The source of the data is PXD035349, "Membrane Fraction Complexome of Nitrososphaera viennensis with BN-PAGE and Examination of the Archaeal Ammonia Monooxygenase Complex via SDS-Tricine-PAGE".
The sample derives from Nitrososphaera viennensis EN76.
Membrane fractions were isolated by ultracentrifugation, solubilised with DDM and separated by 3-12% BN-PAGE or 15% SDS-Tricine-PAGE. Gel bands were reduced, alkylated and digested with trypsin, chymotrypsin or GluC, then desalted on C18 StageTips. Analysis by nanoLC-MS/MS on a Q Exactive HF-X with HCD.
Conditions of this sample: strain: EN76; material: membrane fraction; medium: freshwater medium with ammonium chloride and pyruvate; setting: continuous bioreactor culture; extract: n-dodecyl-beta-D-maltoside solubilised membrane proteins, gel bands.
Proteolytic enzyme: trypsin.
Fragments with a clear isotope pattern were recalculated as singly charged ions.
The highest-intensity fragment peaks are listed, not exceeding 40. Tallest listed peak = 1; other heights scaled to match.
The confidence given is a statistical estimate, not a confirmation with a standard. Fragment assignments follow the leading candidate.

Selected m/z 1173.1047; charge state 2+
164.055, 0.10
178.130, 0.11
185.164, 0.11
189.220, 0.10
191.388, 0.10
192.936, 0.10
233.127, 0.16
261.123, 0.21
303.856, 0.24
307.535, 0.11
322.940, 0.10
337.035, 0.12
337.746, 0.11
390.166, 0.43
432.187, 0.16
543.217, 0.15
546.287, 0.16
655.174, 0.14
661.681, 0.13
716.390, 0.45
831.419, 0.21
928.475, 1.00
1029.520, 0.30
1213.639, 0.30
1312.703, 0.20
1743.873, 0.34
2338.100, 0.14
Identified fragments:
- a2, 185.164
- int PY-CO, 233.127
- int PY, 261.123
- int PYE, 390.166
- int PGNY, 432.187
- y5, 546.287
- y7, 716.390
- y8, 831.419
- y9, 928.475
- y10, 1029.520
- y12, 1213.639
- y13, 1312.703
- y17, 1743.873
Candidate: LVPYEPGNYVALTPN(deam)GIGNVEK
Certainty: 0.90
Modified residues: deamidation on N15 | Calculated mass: 2344.1951 Da | Share of listed intensity explained: 70% | Backbone bonds with an ion: 8 of 21 | Protein's organism: Nitrososphaera viennensis | Neutral mass: 2344.195 Da